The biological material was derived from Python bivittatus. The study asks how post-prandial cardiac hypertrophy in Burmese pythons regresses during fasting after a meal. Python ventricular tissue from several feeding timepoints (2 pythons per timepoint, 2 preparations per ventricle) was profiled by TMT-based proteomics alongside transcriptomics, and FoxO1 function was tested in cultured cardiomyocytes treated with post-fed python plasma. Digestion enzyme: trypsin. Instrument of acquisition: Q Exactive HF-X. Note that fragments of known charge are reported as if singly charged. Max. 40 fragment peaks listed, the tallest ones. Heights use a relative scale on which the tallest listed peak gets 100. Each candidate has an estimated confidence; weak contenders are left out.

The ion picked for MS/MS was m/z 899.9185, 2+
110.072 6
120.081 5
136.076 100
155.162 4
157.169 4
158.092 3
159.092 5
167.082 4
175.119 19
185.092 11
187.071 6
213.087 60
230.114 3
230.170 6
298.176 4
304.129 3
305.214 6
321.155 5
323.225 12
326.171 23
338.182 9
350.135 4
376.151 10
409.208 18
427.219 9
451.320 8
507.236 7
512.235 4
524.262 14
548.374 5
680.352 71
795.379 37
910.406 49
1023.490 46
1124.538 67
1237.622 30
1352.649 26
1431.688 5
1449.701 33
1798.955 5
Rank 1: ADYPDLTIDDGVWYR [confident]
PTMs: none
Elemental formula: C82H115N19O27
Theoretical neutral mass: 1797.8210 Da
Precursor error: +0.8 ppm
Intensity explained: 87%
Cleavages seen: 12 of 14
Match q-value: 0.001
Protein match: Laminin subunit alpha-2 (LAMA2, A0A9F5ICV6)
Position in protein: 1676-1690
Organism: Python bivittatus
Matched peaks:
ion	m/z
immonium Y	136.076
y1-NH3	158.092
immonium W	159.092
y1	175.119
internal PD-CO	185.092
b2	187.071
internal PD	213.087
y2-NH3	321.155
internal PDL	326.171
y2	338.182
b3	350.135
internal DYP	376.151
internal PDLT	427.219
y3-NH3	507.236
y3	524.262
y5	680.352
y6	795.379
y7	910.406
y8	1023.490
y9	1124.538
y10	1237.622
y11	1352.649
y12-H2O	1431.688
y12	1449.701